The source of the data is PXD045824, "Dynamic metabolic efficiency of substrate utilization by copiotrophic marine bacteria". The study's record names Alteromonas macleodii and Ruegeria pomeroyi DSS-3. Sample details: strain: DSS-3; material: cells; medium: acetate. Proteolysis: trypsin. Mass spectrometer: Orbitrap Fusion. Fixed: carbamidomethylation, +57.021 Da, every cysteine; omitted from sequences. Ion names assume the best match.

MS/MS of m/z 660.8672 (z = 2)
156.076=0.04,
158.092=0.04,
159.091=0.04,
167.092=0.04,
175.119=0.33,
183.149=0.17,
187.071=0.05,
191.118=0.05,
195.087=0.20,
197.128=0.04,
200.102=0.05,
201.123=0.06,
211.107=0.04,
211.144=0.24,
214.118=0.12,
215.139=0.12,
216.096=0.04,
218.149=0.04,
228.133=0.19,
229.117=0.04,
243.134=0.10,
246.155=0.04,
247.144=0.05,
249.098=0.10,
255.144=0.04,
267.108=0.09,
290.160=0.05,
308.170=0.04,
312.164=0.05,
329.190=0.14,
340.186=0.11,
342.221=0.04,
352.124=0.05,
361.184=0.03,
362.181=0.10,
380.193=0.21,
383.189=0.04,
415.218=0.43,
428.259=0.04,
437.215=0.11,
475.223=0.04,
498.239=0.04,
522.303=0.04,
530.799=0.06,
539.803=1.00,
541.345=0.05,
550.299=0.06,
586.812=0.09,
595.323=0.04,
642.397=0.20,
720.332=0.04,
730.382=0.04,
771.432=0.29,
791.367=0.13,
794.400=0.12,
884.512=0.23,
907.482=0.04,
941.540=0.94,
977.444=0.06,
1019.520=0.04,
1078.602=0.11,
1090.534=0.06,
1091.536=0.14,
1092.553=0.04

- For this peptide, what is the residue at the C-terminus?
  The residue is arginine (R).

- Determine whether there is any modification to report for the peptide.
  No, there is none to report.

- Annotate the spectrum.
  {"175.12": "y1 +R", "329.19": "y3 +GP", "428.26": "y4 +V", "541.35": "y5 +L", "642.40": "y6 +T", "771.43": "y7 +E", "884.51": "y8 +L", "941.54": "y9 +G", "1078.60": "y10 +H", "539.80": "y10 2+", "243.13": "b2 +LE", "380.19": "b3 +H", "437.22": "b4 +G", "550.30": "b5 +L", "158.09": "y1-NH3", "255.14": "y2-NH3", "312.16": "y3-NH3", "530.80": "y10-H2O 2+", "595.32": "y11-H2O 2+", "362.18": "b3-H2O", "215.14": "a2", "522.30": "a5", "167.09": "HG-CO internal", "195.09": "HG internal", "249.10": "EH-H2O internal", "267.11": "EH internal", "308.17": "HGL internal"}

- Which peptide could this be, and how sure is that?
  LEHGLETLVGPR
Estimated probability: 0.99